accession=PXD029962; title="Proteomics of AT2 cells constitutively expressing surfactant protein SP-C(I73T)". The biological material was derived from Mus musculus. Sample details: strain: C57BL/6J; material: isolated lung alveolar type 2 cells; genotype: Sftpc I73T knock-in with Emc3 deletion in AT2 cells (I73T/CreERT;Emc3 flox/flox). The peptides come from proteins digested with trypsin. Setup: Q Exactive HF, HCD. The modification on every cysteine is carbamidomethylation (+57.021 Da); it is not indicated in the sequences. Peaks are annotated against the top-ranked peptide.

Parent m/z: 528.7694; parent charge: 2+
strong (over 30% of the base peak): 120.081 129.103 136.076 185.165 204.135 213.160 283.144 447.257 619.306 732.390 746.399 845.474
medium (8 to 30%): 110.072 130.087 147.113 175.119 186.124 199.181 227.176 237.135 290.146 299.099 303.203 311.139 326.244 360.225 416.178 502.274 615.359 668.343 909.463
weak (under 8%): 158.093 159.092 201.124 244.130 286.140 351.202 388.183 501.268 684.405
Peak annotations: 175.119 [y1 +R] | 502.274 [y4 +QQA] | 615.359 [y5 +L] | 746.399 [y6 +M] | 909.463 [y7 +Y] | 311.139 [b2 +FY] | 158.093 [y1-17] | 283.144 [a2] | 120.081 [imm. F] | 136.076 [imm. Y]
Possible identities:
- FYMLQQAR: 0.99
Calculated monoisotopic mass: 1055.5222 Da
Precursor mass error: +1.9 ppm
Share of listed intensity explained: 32%
Bonds covered: 5 of 7
Measured neutral mass: 1055.524 Da
Residues the ladder does not order: Q5-A7
Apparently also in the isolation window: VIILGDSGVGK (2+, m/z 529.32): 147.113 [y1] | 204.135 [y2] | 213.160 [b2] | 303.203 [y3] | 326.244 [b3] | 360.225 [y4] | 447.257 [y5] | 619.306 [y7] | 732.390 [y8] | 845.474 [y9]